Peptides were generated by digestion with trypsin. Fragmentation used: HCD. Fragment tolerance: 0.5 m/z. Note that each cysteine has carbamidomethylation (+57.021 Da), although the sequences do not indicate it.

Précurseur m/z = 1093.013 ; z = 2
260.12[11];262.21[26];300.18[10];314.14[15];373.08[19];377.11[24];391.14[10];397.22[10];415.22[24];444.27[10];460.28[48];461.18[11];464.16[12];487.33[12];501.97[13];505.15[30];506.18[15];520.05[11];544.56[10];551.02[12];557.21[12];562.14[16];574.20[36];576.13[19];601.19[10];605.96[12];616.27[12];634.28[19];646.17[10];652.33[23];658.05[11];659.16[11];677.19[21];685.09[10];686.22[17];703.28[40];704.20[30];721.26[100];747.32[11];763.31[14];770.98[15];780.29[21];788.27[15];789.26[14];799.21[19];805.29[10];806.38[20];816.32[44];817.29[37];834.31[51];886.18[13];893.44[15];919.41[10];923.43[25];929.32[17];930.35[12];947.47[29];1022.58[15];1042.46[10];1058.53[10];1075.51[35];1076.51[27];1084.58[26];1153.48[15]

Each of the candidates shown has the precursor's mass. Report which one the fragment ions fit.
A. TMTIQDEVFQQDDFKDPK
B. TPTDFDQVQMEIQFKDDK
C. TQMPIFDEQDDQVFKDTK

Pick B, TPTDFDQVQMEIQFKDDK. Matched b and y fragment ions: 3 for A, 15 for B and 2 for C.

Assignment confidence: confident, 99%
Peak identities: 262.21 -> y2; 300.18 -> b3; 377.11 -> y3; 397.22 -> b4-H2O; 415.22 -> b4; 505.15 -> y4; 562.14 -> b5; 634.28 -> y5-H2O; 652.33 -> y5; 677.19 -> b6; 763.31 -> y6-NH3; 780.29 -> y6; 788.27 -> b7-NH3; 805.29 -> b7; 893.44 -> y7; 1022.58 -> y8; 1042.46 -> y17(2+); 1153.48 -> y9